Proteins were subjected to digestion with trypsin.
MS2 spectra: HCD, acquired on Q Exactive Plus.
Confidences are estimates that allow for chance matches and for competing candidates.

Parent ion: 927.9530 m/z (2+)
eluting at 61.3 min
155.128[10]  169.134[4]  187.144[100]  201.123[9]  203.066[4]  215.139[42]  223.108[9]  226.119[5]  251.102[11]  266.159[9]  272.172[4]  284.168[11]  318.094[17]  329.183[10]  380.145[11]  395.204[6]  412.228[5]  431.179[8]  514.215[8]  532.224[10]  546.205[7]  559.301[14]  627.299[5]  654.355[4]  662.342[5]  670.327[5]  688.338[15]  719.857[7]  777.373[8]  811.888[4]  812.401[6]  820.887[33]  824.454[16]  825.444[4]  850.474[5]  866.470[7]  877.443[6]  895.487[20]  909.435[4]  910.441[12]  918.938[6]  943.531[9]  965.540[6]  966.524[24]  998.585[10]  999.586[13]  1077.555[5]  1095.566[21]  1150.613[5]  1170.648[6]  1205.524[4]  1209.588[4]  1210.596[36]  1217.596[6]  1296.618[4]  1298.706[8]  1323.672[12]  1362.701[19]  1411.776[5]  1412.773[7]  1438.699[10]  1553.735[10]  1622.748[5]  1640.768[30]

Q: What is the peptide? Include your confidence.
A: TLSDDLDEAAK(+8.01)EFQEK(+8.01), probability 99%

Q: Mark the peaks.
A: 155.128 (y1+), 284.168 (y2+), 412.228 (y3+), 559.301 (y4+), 688.338 (y5+), 824.454 (y6+), 895.487 (y7+), 966.524 (y8+), 1095.566 (y9+), 1210.596 (y10+), 1323.672 (y11+), 662.342 (y11++), 1438.699 (y12+), 719.857 (y12++), 1553.735 (y13+), 777.373 (y13++), 1640.768 (y14+), 820.887 (y14++), 215.139 (b2+), 532.224 (b5+), 1296.618 (b12+), 266.159 (y2-H2O+), 395.204 (y3-NH3+), 670.327 (y5-H2O+), 1077.555 (y9-H2O+), 1622.748 (y14-H2O+), 811.888 (y14-H2O++), 514.215 (b5-H2O+), 627.299 (b6-H2O+), 187.144 (a2+), 918.938 (precursor-H2O++), 201.123 (internal-LS), 203.066 (internal-SD), 318.094 (internal-SDD), 431.179 (internal-LSDD)

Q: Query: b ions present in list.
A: b2, b5 and b12.